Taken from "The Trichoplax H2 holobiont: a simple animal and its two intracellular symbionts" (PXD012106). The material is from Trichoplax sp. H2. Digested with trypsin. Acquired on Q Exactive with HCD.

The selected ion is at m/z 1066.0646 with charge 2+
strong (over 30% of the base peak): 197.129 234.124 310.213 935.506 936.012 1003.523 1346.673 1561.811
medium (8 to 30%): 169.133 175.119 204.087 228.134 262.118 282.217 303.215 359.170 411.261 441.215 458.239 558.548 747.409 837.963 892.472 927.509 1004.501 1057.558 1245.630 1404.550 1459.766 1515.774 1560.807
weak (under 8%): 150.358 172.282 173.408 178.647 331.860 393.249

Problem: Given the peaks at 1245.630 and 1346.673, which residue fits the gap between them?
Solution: The gap amounts to 101.043; the matching residue is threonine (T) at residue mass 101.048.

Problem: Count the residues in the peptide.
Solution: 20 residues.

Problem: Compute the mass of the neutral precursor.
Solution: In daltons, 2130.115, from (m/z − 1.00728) × 2.

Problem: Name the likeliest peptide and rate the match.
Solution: NFPVITITNQGAQGTASQKR (99%)

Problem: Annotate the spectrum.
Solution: 169.133: internal PV-CO | 175.119: y1 | 197.129: internal PV | 234.124: a2 | 262.118: b2 | 303.215: y2 | 310.213: internal PVI | 359.170: b3 | 411.261: internal PVIT | 441.215: b4-NH3 | 458.239: b4 | 747.409: y7 | 935.506: y18^2+ | 936.012: y18^2+ 13C | 1003.523: y10 | 1057.558: prec-NH3^2+ | 1245.630: y12 | 1346.673: y13 | 1459.766: y14 | 1560.807: y15 | 1561.811: y15 13C

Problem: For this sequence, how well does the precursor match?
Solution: Theoretical m/z 1066.0664; mass error -1.6 ppm.

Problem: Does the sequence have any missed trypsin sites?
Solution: 1 found, after K19.

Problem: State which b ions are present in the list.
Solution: b2, b3 and b4.